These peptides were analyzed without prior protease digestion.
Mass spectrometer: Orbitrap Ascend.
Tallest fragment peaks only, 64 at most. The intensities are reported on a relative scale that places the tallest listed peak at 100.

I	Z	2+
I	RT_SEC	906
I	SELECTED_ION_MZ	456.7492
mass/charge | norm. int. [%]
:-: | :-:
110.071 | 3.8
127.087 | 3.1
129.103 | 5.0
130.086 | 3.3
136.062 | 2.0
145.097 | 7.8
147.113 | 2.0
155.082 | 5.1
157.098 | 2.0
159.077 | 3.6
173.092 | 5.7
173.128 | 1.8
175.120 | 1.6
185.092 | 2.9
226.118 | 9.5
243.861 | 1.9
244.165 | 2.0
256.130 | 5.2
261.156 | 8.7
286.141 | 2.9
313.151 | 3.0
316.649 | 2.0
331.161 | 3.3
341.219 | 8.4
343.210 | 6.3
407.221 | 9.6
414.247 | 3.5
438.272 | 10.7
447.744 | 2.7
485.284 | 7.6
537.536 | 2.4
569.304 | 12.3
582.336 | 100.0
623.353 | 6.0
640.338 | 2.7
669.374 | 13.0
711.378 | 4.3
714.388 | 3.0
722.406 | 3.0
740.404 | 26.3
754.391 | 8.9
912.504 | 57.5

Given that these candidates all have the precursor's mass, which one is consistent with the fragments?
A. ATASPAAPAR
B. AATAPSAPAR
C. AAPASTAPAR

A, peptide ATASPAAPAR. Series b and y, matched ions: 9 for A, 4 for B and 3 for C.

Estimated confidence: very high, 99%
Fragment assignments: 145.097 (a2+), 155.082 (b2-H2O+), 157.098 (internal-SP-CO), 173.092 (b2+), 175.120 (y1+), 185.092 (internal-SP), 226.118 (b3-H2O+), 256.130 (internal-ASP), 313.151 (b4-H2O+), 331.161 (b4+), 343.210 (y3+), 414.247 (y4+), 447.744 (precursor-H2O++), 485.284 (y5+), 582.336 (y6+), 669.374 (y7+), 740.404 (y8+)
Probable second peptide in the scan: SAMANPPPK (2+), giving 147.113 (y1+), 159.077 (b2+), 244.165 (y2+), 341.219 (y3+), 438.272 (y4+), 623.353 (y6+), 754.391 (y7+)